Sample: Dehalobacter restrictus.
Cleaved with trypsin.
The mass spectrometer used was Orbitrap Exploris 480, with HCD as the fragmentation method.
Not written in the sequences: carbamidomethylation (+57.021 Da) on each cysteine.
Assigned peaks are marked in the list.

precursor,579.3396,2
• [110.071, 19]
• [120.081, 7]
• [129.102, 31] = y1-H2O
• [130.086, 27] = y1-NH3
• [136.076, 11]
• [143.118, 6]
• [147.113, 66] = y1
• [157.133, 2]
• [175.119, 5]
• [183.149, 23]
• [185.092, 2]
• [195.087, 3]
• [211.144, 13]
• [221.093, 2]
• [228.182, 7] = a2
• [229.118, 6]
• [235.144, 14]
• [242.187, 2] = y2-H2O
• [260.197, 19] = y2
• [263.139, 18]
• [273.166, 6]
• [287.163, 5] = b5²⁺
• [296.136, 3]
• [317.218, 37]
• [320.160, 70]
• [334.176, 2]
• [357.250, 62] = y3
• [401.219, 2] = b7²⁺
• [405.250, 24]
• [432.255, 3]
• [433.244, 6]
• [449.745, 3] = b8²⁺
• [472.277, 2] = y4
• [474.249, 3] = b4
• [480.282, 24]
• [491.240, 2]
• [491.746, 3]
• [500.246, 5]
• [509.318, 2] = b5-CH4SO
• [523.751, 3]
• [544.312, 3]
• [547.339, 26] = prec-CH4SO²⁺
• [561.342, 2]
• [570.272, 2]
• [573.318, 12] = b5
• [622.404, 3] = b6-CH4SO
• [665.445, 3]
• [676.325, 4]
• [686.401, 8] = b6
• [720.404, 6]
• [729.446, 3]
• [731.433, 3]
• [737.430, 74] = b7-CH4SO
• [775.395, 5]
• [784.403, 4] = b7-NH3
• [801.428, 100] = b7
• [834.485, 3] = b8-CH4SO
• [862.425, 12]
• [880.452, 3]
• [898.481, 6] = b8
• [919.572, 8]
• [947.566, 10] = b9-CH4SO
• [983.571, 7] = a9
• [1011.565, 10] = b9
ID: RVM(ox)AVLDPIK
Confidence in the match: confident, 99%
Mods: oxidation on M3; Chemical formula: C51H92N14O14S; Cleavages seen: 6 of 9; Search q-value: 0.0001; Protein match: Glutamine--tRNA ligase (glnS, A0A857DLR3); Taxon: Dehalobacter restrictus; Measured neutral mass: 1156.665 Da